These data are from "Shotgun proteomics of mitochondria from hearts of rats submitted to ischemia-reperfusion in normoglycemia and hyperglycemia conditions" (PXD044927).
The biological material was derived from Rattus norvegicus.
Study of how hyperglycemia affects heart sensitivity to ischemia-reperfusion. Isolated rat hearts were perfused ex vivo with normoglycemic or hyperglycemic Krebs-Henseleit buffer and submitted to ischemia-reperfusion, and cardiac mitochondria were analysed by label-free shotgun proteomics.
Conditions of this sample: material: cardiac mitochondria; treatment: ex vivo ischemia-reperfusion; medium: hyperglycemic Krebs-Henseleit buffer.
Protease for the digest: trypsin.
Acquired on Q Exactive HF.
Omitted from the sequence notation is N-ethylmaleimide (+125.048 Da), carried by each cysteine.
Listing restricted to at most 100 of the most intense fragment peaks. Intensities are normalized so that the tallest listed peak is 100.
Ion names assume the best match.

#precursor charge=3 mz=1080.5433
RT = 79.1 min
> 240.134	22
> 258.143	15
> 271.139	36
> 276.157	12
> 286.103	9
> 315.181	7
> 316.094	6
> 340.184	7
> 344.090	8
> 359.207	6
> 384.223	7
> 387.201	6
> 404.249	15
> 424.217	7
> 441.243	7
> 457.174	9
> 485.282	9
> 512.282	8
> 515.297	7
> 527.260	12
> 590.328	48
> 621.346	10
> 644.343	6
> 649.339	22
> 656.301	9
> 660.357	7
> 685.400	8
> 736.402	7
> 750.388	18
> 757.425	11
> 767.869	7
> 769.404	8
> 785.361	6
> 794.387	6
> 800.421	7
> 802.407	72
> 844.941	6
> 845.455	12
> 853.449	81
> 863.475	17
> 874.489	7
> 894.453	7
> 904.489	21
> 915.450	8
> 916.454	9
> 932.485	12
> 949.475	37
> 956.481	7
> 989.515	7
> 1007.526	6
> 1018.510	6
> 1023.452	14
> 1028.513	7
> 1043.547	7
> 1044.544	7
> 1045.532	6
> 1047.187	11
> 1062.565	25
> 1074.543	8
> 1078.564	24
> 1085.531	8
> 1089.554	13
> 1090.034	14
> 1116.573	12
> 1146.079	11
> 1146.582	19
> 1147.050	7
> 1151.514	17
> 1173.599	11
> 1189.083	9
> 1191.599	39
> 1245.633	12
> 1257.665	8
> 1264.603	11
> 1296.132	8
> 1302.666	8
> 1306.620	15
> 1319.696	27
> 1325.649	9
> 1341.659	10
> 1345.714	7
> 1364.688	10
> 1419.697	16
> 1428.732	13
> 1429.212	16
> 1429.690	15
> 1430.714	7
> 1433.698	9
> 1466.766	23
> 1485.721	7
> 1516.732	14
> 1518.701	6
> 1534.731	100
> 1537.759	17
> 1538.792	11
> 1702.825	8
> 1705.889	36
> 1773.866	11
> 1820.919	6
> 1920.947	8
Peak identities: 276.157 (y2), 404.249 (y3), 590.328 (y4), 802.407 (y6), 949.475 (y7), 1062.565 (y8), 1191.599 (y9), 1319.696 (y10), 660.357 (y10^2+), 1466.766 (y11), 769.404 (y12^2+), 1705.889 (y14), 853.449 (y14^2+), 1820.919 (y15), 1189.083 (y20^2+), 1245.633 (y21^2+), 1296.132 (y22^2+), 1364.688 (y23^2+), 271.139 (b3), 384.223 (b4), 441.243 (b5), 512.282 (b6), 649.339 (b7), 750.388 (b8), 863.475 (b9), 1007.526 (b11), 1078.564 (b12), 1306.620 (b13), 1419.697 (b14), 1534.731 (b15), 767.869 (b15^2+), 1702.825 (b17), 1773.866 (b18), 1920.947 (b19), 1146.079 (b22^2+), 1325.649 (b25^2+), 258.143 (y2-H2O), 1044.544 (y8-H2O), 1045.532 (y8-NH3), 1173.599 (y9-H2O), 1302.666 (y10-NH3), 844.941 (y14-NH3^2+), 424.217 (b5-NH3), 845.455 (b9-H2O), 932.485 (b10-H2O), 989.515 (b11-H2O), 1516.732 (b15-H2O), 621.346 (a7), 1074.543 (parent-H2O^3+), 240.134 (internal PAA), 315.181 (internal WK), 387.201 (internal PAAF), 457.174 (internal CLD), 515.297 (internal PAAFK), 527.260 (internal PDWK), 644.343 (internal PAAFKE), 656.301 (internal PDWKE), 1146.582 (b22^2+ iso1)
Candidate peptides:
* AAQIGAHTLSGACLDPAAFKELFPDWKEK | 99%
Precursor error: -1.2 ppm | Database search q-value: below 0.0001 | Source protein: Electron transfer flavoprotein-ubiquinone oxidoreductase, mitochondrial (Etfdh, Q6UPE1) | Protein positions: 105-133 | Order not fixed by the main ion series: A1-Q3, S10-G11, P16-A17, P24-D25, E28-K29